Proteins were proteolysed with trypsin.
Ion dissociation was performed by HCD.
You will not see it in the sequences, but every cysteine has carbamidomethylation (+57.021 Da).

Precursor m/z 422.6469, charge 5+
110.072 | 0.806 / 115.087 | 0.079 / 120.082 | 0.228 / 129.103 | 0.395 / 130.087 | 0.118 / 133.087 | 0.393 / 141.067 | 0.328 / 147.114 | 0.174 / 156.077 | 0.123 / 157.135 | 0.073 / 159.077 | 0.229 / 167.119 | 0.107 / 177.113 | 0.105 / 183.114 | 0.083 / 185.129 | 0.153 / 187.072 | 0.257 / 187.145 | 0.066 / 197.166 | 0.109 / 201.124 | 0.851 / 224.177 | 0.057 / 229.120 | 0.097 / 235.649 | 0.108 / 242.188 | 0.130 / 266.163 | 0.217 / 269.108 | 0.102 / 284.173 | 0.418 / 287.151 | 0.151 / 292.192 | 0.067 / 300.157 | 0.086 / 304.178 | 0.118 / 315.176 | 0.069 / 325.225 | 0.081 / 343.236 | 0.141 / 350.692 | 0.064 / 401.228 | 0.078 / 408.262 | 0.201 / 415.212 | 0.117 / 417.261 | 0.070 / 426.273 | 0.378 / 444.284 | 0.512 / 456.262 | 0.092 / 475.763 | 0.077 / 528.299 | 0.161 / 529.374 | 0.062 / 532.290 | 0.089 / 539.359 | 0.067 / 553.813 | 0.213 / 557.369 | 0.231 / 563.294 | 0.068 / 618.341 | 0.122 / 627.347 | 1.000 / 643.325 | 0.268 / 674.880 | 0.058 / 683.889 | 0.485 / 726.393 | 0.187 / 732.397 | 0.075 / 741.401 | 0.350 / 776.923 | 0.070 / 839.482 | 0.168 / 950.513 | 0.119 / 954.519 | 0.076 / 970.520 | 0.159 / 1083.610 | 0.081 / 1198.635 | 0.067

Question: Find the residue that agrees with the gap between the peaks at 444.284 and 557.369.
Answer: A residue mass of 113.084, that of leucine or isoleucine (L/I), matches the observed gap of 113.085.

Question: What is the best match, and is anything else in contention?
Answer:
* KLTTLADLFRPPIDLMHK: near certain, 99%

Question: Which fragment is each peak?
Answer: y1 (147.114), y2 (284.173), y3 (415.212), y4 (528.299), y5 (643.325), y8 (950.513), y8^2 (475.763), y9^2 (553.813), y10^2 (627.347), y11^2 (683.889), y11^3 (456.262), y12^2 (741.401), y13^2 (776.923), b2 (242.188), b3 (343.236), b4 (444.284), b5 (557.369), y1-H2O (129.103), y1-NH3 (130.087), y2-H2O (266.163), y10-H2O^2 (618.341), y11-H2O^2 (674.880), y12-H2O^2 (732.397), b2-H2O (224.177), b3-H2O (325.225), b4-H2O (426.273), b5-H2O (539.359), b8-NH3 (839.482), a5 (529.374), int LA-CO (157.135), int AD-CO (159.077), int LA (185.129), int AD (187.072), int DL-CO (201.124), int DL (229.120), int MH (269.108), int LAD (300.157), int FR (304.178), int FRP (401.228), int LFR (417.261), int DLFR (532.290), H immonium (110.072), F immonium (120.082)

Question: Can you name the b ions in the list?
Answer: b2, b3, b4 and b5.

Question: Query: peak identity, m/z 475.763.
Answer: Identity of m/z 475.763: y8^2 - the last 8 residues (PPIDLMHK), charge 2+.

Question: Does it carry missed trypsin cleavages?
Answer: The missed-cleavage count is 1, with no cut after K1.

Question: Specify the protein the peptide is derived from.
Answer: UBX domain-containing protein 7 (UBXN7, O94888), residues 134 to 151.